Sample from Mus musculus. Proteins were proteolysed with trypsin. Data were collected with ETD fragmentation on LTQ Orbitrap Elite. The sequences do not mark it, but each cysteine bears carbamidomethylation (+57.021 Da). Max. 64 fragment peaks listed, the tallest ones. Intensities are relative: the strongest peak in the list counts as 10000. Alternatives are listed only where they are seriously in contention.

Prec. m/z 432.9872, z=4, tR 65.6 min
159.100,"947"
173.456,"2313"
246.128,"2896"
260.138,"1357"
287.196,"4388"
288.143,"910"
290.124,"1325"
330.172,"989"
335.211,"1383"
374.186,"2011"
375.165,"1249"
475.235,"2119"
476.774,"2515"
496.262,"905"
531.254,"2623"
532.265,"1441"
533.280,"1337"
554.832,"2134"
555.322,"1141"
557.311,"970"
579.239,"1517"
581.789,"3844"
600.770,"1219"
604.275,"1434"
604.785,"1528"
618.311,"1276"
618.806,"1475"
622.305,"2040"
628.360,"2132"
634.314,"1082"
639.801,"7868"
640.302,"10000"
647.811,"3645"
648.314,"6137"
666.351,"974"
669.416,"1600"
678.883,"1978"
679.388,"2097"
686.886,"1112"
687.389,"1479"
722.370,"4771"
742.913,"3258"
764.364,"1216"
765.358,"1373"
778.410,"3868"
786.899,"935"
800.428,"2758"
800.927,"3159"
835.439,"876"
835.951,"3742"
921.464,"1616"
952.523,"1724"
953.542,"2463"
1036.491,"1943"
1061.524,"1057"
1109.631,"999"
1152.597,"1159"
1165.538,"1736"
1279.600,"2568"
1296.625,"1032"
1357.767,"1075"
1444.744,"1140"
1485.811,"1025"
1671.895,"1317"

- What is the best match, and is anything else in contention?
  MPQTFRDPATAPLRK - 0.99

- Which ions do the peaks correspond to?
  287.196	z2
669.416	z6
335.211	z6++
952.523	z9
476.774	z9++
554.832	z10++
628.360	z11++
678.883	z12++
742.913	z13++
246.128	c2
374.186	c3
475.235	c4
622.305	c5
778.410	c6
1061.524	c9
531.254	c9++
581.789	c10++
722.370	c13++
800.428	c14++
953.542	z9+H
1357.767	z12+H
679.388	z12++ iso1
800.927	c14++ iso1

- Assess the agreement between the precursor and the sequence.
  Theoretical m/z = 432.9858, thus error = +3.2 ppm.